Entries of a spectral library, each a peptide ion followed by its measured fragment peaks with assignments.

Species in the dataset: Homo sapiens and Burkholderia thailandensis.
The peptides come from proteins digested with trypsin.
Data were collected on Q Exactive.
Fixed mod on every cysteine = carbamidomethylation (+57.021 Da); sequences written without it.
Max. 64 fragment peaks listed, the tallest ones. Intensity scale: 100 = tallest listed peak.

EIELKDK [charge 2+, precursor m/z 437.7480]
101.108 1 immonium K
102.055 34 a_1
109.102 1
129.066 18
129.102 62 y_1-H2O
130.050 3
130.086 17 y_1-NH3
141.066 1
147.113 22 y_1
169.134 2
170.118 4
197.128 100
199.108 2
201.123 2
209.092 2
215.139 85 a_2
225.123 25 b_2-H2O
226.118 8
227.104 1
242.186 8 internal LK
243.080 2
243.134 12 b_2
244.129 9 y_2-H2O
245.113 4 y_2-NH3
252.164 3 y_4²⁺
262.139 37 y_2
268.110 5
272.124 2
285.169 2
286.122 6
298.673 1
299.167 3
307.678 26 y_5-H2O²⁺
307.712 1
316.685 4 y_5²⁺
326.171 2
353.218 3 internal ELK-H2O
354.166 15 b_3-H2O
357.214 5 internal LKD
371.229 3 internal ELK
372.176 3 b_3
372.224 8 y_3-H2O
390.234 37 y_3
397.405 3
406.444 1
419.736 8
428.742 76 parent-H2O²⁺
429.303 2
467.248 2 b_4-H2O
468.245 10
485.309 4 y_4-H2O
486.252 11 internal ELKD
503.318 40 y_4
588.345 9
596.341 4
597.329 2
614.351 27 y_5-H2O
631.383 2
632.361 62 y_5
642.343 2
692.353 1
710.367 10 b_6-H2O
728.380 7 b_6
745.444 4 y_6
How sure: confident, 99%

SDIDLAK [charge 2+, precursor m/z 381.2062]
102.056 3
115.051 31
120.081 3
129.103 40 y_1-H2O
130.050 3
130.086 29 y_1-NH3
131.082 21
133.043 17
143.118 3
147.113 59 y_1
155.118 8
157.061 100
157.134 9 internal LA-CO
161.038 8
173.129 16
175.072 71 a_2
175.119 6
183.113 7
185.128 7 internal LA
200.140 18 y_2-H2O
201.106 4
201.123 53 y_2-NH3
203.066 59 b_2
218.150 83 y_2
229.100 13
229.119 36 internal DI
232.142 3
246.127 63
254.150 9
270.145 6
272.161 11
274.121 10
288.203 4
300.156 8 internal DLA
316.151 3 b_3
331.234 54 y_3
342.202 24 internal IDL
343.201 9
344.146 19 internal DID
345.156 7
345.225 3
367.232 3
372.707 9
413.240 6 internal IDLA
414.179 6
418.219 19
418.267 9
429.235 5 y_4-NH3
431.179 4 b_4
446.261 71 y_4
457.227 5 internal DIDL
471.292 3
489.233 3
489.303 50
533.246 19
541.334 3 y_5-H2O
559.346 93 y_5
576.316 6
602.388 15
644.278 3
647.354 5
656.361 3 y_6-H2O
662.293 16
674.373 37 y_6
How sure: confident, 99%

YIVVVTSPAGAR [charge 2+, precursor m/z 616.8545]
101.071 5 internal AG-CO
110.072 6
120.081 10
129.066 3 internal AG
129.102 9
130.087 5
136.076 50 immonium Y
143.118 4
147.113 7
157.134 5
169.097 5 internal PA
171.149 25 internal VV-CO
173.128 5 internal VT-CO
175.119 13 y_1
185.128 6
185.165 7 internal IV-CO
186.124 4
197.092 5
199.144 22 internal VV
199.180 6
200.138 6
201.123 5 internal VT
210.026 5
213.160 8 internal IV
214.119 29
216.098 4
228.134 4
231.098 3
249.160 98 a_2
263.139 3
270.145 3
277.155 100 b_2
289.163 3
298.212 6 internal VVV
327.204 4
331.201 3
362.209 6
369.214 3
373.253 3
376.223 52 b_3
447.297 8 a_4
454.241 4 y_5-NH3
471.268 22 y_5
475.293 17 b_4
558.300 26 y_6
563.286 3
590.275 18
659.347 77 y_7
691.328 7
701.391 5
758.416 94 y_8
791.404 5
801.371 3
802.359 4
819.358 3
830.511 5
857.485 75 y_9
906.415 14
917.506 4
920.443 3
956.554 70 y_10
1019.495 8
1021.499 8
1029.556 4
How sure: confident, 99%

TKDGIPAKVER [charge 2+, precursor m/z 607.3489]
110.074 1
129.095 8
129.106 33
155.085 1
167.058 1
173.133 5
175.123 9
185.132 2
201.128 2
212.144 4
213.128 1
225.048 2
226.122 1
230.130 1
230.155 15
239.100 4
244.134 1
245.082 1
258.149 1 b_5²⁺
272.125 4
286.140 3 internal DGI
297.197 2
299.066 1
304.167 2
327.171 2 b_3-H2O
329.146 3
345.177 9 b_3
350.211 6 y_6²⁺
350.717 2
369.217 1
396.267 1
402.199 3 b_4
403.233 2 y_3
414.236 4 internal KDGI
424.220 3
435.266 3 y_8²⁺
441.224 1
442.231 6
480.252 1
487.288 10 a_5
492.779 5 y_9²⁺
497.269 4 b_5-H2O
515.284 15 b_5
531.328 2 y_4
556.825 7 y_10²⁺
576.261 1
585.842 1
598.352 4
598.765 1
602.364 3 y_5
627.301 2
667.308 1
682.390 2 y_6-NH3
699.415 100 y_6
755.357 1
767.349 1
768.349 2
812.496 3 y_7
856.407 2
869.522 18 y_8
967.523 2 y_9-NH3
984.549 37 y_9
1012.424 3
1039.560 2
How sure: confident, 99%

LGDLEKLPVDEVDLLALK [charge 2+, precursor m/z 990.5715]
129.102 22 y_1-H2O
130.087 4 y_1-NH3
147.113 10 y_1
201.124 3 internal DL-CO
229.119 3 internal DL
240.134 14
243.134 6 internal LE
258.144 7 a_3
260.197 14 y_2
286.139 28 b_3
312.157 4 internal PVD
331.234 17 y_3
342.202 3 internal DLL
353.220 3
358.161 3 internal DLE
370.163 4
371.229 18 a_4
397.171 7
399.224 7 b_4
415.182 16 internal GDLE
444.318 8 y_4
483.248 3
484.314 7 internal LEKL
500.272 9 a_5
510.257 5 b_5-H2O
528.267 27 b_5
540.269 4 internal PVDEV
557.400 14 y_5
638.354 3 b_6-H2O
641.351 3
655.285 8
656.365 23 b_6
662.891 3 y_12²⁺
672.431 4 y_6
712.369 21 b_13²⁺
726.939 7 y_13²⁺
741.454 10 a_7
751.438 24 b_7-H2O
768.374 8
768.909 6 b_14²⁺
769.446 87 b_7
847.999 3 y_15²⁺
853.468 3
881.465 8
882.479 4
900.540 7 y_8
934.515 3
952.499 8
981.551 3 parent-H2O²⁺
982.070 3
1015.564 4 y_9
1065.599 6
1080.597 3 b_10
1114.626 3 y_10
1193.669 3 y_11-H2O
1194.684 3
1211.690 100 y_11
1324.773 27 y_12
1423.735 5 b_13
1424.734 6 b_13 13C
1452.865 9 y_13
1537.804 3
1649.883 3 b_15
1650.891 4 b_15 13C
How sure: confident, 99%